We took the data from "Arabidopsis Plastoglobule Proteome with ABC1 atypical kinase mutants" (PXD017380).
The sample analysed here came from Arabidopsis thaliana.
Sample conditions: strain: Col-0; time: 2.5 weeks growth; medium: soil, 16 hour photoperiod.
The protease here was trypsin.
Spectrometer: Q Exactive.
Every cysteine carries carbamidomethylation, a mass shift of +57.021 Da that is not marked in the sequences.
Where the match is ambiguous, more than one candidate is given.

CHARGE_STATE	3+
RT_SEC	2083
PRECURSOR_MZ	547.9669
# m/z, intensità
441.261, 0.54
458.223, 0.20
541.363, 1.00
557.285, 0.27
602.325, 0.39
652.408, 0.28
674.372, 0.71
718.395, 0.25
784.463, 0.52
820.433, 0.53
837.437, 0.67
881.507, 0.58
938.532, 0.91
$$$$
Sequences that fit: {"LASGEVFGPDQPIALK": "90%"}
PTMs: none | Elemental formula: C75H120N18O23 | Mass error: +0.9 ppm | Cleavages seen: 6 of 15 | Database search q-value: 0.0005 | Observed mass: 1640.879 Da
Peaks accounted for: {"541.363": "y5", "938.532": "y9", "881.507": "y8", "441.261": "y8^2", "784.463": "y7", "652.408": "y6-NH3", "557.285": "b6", "458.223": "b5"}